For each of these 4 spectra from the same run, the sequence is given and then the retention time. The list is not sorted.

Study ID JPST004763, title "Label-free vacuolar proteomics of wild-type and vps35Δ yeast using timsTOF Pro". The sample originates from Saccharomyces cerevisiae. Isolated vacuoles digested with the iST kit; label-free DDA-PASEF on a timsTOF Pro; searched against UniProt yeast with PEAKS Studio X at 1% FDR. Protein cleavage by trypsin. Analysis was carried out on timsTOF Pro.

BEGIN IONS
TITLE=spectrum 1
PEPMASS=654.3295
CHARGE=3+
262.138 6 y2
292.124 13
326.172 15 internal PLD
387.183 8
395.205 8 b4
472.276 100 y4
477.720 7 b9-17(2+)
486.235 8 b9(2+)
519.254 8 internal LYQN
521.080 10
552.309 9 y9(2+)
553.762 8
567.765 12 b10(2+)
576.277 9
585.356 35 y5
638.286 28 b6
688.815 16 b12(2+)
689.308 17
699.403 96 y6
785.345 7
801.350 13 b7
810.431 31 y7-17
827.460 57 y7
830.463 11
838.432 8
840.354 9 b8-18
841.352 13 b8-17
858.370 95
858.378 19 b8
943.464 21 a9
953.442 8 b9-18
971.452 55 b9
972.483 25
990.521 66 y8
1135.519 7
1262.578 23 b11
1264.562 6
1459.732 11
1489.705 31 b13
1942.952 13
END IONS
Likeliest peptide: VSHANEYGLYQNLPLDK
Estimated confidence: near certain, 99%
Recorded at 16.3 min

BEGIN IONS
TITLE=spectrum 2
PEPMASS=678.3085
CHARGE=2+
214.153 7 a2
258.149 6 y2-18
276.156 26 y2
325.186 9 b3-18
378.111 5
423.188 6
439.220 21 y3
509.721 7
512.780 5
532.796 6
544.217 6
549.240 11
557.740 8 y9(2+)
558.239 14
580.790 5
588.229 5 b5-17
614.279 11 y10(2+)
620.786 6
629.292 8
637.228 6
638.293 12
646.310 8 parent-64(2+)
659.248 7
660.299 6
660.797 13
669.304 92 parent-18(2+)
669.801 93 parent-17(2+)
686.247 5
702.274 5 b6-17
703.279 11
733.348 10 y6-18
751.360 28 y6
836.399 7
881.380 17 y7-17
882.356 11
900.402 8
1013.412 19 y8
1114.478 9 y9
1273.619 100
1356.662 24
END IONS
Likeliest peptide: QLTDM[Oxidation]NPTYEK
Estimated confidence: near certain, 99%
Recorded at 9.1 min

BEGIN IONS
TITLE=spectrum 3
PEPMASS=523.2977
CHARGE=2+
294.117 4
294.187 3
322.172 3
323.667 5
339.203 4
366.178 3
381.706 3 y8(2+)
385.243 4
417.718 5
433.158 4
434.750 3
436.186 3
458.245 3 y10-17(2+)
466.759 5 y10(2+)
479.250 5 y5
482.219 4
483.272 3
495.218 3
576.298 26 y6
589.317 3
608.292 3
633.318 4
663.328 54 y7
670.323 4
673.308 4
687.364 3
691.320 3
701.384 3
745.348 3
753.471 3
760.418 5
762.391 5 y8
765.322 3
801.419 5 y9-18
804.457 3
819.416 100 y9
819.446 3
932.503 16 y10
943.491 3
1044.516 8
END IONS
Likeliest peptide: ILGVSPSASSK
Estimated confidence: near certain, 99%
Recorded at 11.9 min

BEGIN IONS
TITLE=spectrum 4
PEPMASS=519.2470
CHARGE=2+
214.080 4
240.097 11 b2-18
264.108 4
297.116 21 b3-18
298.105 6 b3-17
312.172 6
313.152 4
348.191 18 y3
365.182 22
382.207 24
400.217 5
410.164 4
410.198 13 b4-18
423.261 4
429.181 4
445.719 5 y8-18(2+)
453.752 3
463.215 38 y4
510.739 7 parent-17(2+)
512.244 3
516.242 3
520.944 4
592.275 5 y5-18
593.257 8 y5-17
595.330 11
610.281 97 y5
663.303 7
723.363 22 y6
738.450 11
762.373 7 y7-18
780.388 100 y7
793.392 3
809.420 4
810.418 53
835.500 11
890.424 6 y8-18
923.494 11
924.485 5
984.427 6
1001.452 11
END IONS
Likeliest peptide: EQGLFDSNK
Estimated confidence: near certain, 99%
Recorded at 11.7 min